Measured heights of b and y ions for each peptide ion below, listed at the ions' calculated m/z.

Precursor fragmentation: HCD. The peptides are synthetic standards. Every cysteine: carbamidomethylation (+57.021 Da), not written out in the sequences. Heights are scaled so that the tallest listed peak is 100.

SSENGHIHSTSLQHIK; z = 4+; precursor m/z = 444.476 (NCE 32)
147.113 100 y(1)+
175.071 95 b(2)+
260.197 74 y(2)+
397.256 65 y(3)+
431.694 9 b(8)++
453.249 10 y(12)+++
457.259 13 y(8)++
491.264 25 y(13)+++
525.314 38 y(4)+
525.788 30 y(9)++
563.289 14 y(15)+++
582.330 9 y(10)++
638.398 31 y(5)+
650.860 31 y(11)++
679.370 37 y(12)++
725.430 85 y(6)+
736.392 52 y(13)++
826.478 47 y(7)+
913.510 79 y(8)+
1050.569 40 y(9)+

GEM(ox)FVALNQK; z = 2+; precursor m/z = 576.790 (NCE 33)
147.113 39 y(1)+
187.071 32 b(2)+
275.171 17 y(2)+
334.107 52 b(3)+
389.214 33 y(3)+
481.175 12 b(4)+
483.758 17 y(8)++
502.298 28 y(4)+
548.279 14 y(9)++
573.336 100 y(5)+
672.404 59 y(6)+
819.472 56 y(7)+
966.508 11 y(8)+

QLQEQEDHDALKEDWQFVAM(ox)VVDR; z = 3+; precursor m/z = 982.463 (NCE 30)
175.119 73 y(1)+
242.150 38 b(2)+
290.146 12 y(2)+
370.208 25 b(3)+
389.214 20 y(3)+
488.283 20 y(4)+
499.251 12 b(4)+
635.318 20 y(5)+
706.355 79 y(6)+
805.424 72 y(7)+
819.901 26 y(13)++
840.379 12 b(14)++
911.961 14 y(15)++
933.419 22 b(15)++
952.492 100 y(8)+
997.448 13 b(16)++
1038.004 23 y(17)++
1070.982 8 b(17)++
1080.551 48 y(9)+
1095.518 10 y(18)++
1160.039 12 y(19)++
1224.068 10 y(20)++
1266.630 28 y(10)+
1288.590 21 y(21)++
1307.586 25 b(11)+
1352.619 13 y(22)++
1381.657 15 y(11)+
1510.699 26 y(12)+

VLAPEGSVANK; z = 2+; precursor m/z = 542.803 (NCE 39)
147.113 10 y(1)+
213.160 100 b(2)+
261.156 17 y(2)+
284.197 6 b(3)+
332.193 25 y(3)+
401.209 52 y(8)++
431.261 11 y(4)+
436.727 3 y(9)++
518.293 6 y(5)+
575.315 39 y(6)+
704.357 35 y(7)+
801.410 50 y(8)+
872.447 24 y(9)+
985.531 2 y(10)+

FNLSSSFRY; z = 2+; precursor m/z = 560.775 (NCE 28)
182.081 1 y(1)+
262.119 100 b(2)+
338.182 2 y(2)+
373.677 1 y(6)++
375.203 13 b(3)+
430.219 2 y(7)++
462.235 3 b(4)+
485.251 5 y(3)+
487.241 1 y(8)++
549.267 1 b(5)+
572.283 13 y(4)+
636.299 1 b(6)+
659.315 47 y(5)+
746.347 75 y(6)+
859.431 51 y(7)+
973.474 10 y(8)+

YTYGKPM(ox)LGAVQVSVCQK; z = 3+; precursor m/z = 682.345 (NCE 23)
147.113 1 y(1)+
265.118 35 b(2)+
275.171 1 y(2)+
360.689 3 y(6)++
424.718 10 y(7)++
435.202 11 y(3)+
474.253 10 y(8)++
514.250 3 b(9)++
534.270 10 y(4)+
549.768 15 b(10)++
599.302 16 b(11)++
613.298 6 b(5)+
621.302 47 y(5)+
663.332 24 b(12)++
712.866 13 b(13)++
716.868 5 y(13)++
720.371 37 y(6)+
756.382 4 b(14)++
780.915 2 y(14)++
809.426 18 y(15)++
848.429 42 y(7)+
857.386 2 b(7)+
890.958 100 y(16)++
941.482 20 y(17)++
947.498 7 y(8)+
970.470 2 b(8)+
1018.535 1 y(9)+
1027.492 3 b(9)+
1075.556 3 y(10)+
1098.529 16 b(10)+
1197.597 11 b(11)+

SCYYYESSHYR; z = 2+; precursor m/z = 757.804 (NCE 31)
175.119 8 y(1)+
248.070 78 b(2)+
338.182 10 y(2)+
389.678 1 y(6)++
411.133 38 b(3)+
471.209 4 y(7)++
475.241 7 y(3)+
552.741 5 y(8)++
562.273 12 y(4)+
574.197 7 b(4)+
634.273 9 y(9)++
649.305 40 y(5)+
714.288 4 y(10)++
737.260 1 b(5)+
778.348 52 y(6)+
866.303 1 b(6)+
941.411 100 y(7)+
1104.474 77 y(8)+
1177.426 1 b(9)+
1267.538 55 y(9)+

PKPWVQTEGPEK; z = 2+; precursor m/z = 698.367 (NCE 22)
147.113 2 y(1)+
226.155 67 b(2)+
373.208 2 y(3)+
430.230 6 y(4)+
509.287 2 b(4)+
559.272 2 y(5)+
585.793 71 y(10)++
608.355 2 b(5)+
625.314 2 b(11)++
649.841 10 y(11)++
660.320 2 y(6)+
788.378 6 y(7)+
887.447 3 y(8)+
966.504 2 b(8)+
1073.526 4 y(9)+
1170.579 100 y(10)+
1249.621 2 b(11)+

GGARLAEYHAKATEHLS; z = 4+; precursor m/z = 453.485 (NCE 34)
106.050 16 y(1)+
110.071 100 imm(H)
115.050 12 b(2)+
171.598 9 b(4)++
186.087 1 b(3)+
219.134 19 y(2)+
228.140 3 b(5)++
263.658 4 b(6)++
293.645 2 y(5)++
328.180 3 b(7)++
331.842 4 y(9)+++
342.188 27 b(4)+
356.193 12 y(3)+
386.196 9 y(10)+++
393.211 2 y(7)++
428.730 5 y(8)++
452.890 1 y(12)+++
455.272 13 b(5)+
478.241 24 b(9)++
485.235 10 y(4)+
497.259 30 y(9)++
513.759 11 b(10)++
526.310 21 b(6)+
531.602 51 b(15)+++
542.618 1 y(14)+++
566.297 9 y(15)+++
569.297 2 b(16)+++
577.807 5 b(11)++
578.791 7 y(10)++
585.304 9 y(16)+++
586.283 8 y(5)+
613.325 4 b(12)++
643.312 5 y(11)++
655.352 52 b(7)+
657.320 10 y(6)+
663.849 2 b(13)++
678.831 4 y(12)++
728.371 6 b(14)++
785.415 8 y(7)+
796.900 2 b(15)++
818.416 21 b(8)+
856.452 8 y(8)+
955.474 2 b(9)+
1026.512 2 b(10)+